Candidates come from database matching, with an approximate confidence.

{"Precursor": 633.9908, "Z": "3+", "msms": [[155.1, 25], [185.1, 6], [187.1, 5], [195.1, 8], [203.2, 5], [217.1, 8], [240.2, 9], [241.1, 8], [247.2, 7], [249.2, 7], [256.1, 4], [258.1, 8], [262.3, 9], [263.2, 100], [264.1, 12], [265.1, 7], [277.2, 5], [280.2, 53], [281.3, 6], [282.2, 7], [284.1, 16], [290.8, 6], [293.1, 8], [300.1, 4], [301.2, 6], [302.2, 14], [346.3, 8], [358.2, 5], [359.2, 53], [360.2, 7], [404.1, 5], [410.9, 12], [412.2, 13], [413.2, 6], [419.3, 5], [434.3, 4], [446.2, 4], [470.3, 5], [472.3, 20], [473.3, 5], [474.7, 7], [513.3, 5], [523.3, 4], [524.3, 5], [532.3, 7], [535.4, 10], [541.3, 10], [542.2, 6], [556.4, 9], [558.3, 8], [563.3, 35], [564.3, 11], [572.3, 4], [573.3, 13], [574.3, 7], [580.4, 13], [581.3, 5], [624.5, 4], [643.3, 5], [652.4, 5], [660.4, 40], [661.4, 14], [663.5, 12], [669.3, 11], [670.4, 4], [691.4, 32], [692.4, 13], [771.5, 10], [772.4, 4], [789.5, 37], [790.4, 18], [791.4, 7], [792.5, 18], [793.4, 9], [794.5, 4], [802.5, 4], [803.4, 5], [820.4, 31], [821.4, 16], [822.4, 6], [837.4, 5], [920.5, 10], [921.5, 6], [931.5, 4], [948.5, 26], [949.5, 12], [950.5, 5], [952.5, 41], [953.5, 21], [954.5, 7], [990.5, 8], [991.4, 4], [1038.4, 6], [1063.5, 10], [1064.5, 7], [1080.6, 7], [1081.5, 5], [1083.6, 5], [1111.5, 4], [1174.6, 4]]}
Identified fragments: b2-NH3 263.2; y3 359.2; b2 280.2; y8 952.5; y6 660.4; y7 789.5; b5 563.3; b6 691.4; b7 820.4; b8 948.5; y1 155.1; y8 iso1 953.5; y4 472.3; a7 792.5; y7 iso1 790.4; b7 iso1 821.4; y2-H2O 284.1; y6 iso1 661.4; y2 302.2; y5 573.3; b6 iso1 692.4; b7(2+) 410.9; b8 iso1 949.5; y11(2+) 669.3; b5 iso1 564.3; y9-NH3 1063.5; b13(2+) or y7-H2O 771.5; b2-H2O 262.3; b9(2+) 556.4; b6(2+) 346.3; b8(2+) 474.7; y9 1080.6; y3 iso1 360.2; y9-NH3 iso1 1064.5; b7-NH3 803.4; y4 iso1 473.3; y9 iso1 1081.5; y6-NH3 643.3; b9 1111.5; b8-NH3 931.5; b4 434.3
Shortlist:
1. IR[+10.0083]PGEQEQYESTIGFK[+8.0142] [99%]
Formula: C71[13C]12H128N16[15N]6O28 | Calculated monoisotopic mass: 1898.9493 Da | Mass error: +0.7 ppm | Bond coverage: 13 of 15 | Species: Homo sapiens | Observed mass: 1898.951 Da

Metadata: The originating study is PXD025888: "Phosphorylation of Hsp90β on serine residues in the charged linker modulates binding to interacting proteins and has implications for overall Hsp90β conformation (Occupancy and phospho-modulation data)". Taxonomy: Homo sapiens. The mass spectrometer was Orbitrap Fusion. Expect fragment mass errors of up to 0.5 m/z.